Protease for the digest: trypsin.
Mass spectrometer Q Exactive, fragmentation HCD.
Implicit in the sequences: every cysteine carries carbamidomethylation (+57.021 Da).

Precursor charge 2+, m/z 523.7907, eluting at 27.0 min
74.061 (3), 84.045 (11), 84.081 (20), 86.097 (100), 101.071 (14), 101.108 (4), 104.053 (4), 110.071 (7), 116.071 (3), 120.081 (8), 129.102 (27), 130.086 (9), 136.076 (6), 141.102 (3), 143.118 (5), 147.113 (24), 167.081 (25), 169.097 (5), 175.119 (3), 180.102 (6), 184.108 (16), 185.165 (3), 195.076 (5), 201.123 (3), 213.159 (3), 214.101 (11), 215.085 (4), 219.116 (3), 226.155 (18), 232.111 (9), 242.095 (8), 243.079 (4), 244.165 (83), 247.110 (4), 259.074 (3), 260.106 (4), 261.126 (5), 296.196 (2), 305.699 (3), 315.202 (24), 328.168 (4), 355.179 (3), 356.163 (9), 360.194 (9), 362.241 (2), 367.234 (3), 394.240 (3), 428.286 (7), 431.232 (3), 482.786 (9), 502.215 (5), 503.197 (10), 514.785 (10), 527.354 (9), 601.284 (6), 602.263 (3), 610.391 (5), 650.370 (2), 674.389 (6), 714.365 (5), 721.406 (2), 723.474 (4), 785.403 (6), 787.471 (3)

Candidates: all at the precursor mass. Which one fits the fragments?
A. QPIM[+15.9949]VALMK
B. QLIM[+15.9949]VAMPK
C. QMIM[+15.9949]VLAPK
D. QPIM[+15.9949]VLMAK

Answer: C
b and y ions that find a matching peak: 1 for A, 2 for B, 9 for C and 1 for D.

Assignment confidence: 99%
Matched peaks:
- y1, 147.113
- y2, 244.165
- y3, 315.202
- y4, 428.286
- y5, 527.354
- y6, 674.389
- y7, 787.471
- y7^2, 394.240
- b2, 260.106
- y1-18, 129.102
- y1-17, 130.086
- y2-18, 226.155
- y6-64, 610.391
- y7-64, 723.474
- y7-64^2, 362.241
- b2-18, 242.095
- b2-17, 243.079
- b3-18, 355.179
- b3-17, 356.163
- b4-18, 502.215
- b4-17, 503.197
- b5-18, 601.284
- b5-17, 602.263
- b6-18, 714.365
- b7-18, 785.403
- a1, 101.071
- a2, 232.111
- parent-18^2, 514.785
- int. AP-28, 141.102
- int. AP, 169.097
- int. VL-28, 185.165
- int. VL, 213.159
- int. M[+15.9949]V-28, 219.116
- int. M[+15.9949]V, 247.110
- int. IM[+15.9949], 261.126
- int. IM[+15.9949]V, 360.194
- int. M[+15.9949]VLA, 431.232
- immonium Q-17, 84.045
- immonium K-17, 84.081
- immonium L/I, 86.097
- immonium K, 101.108
- immonium M, 104.053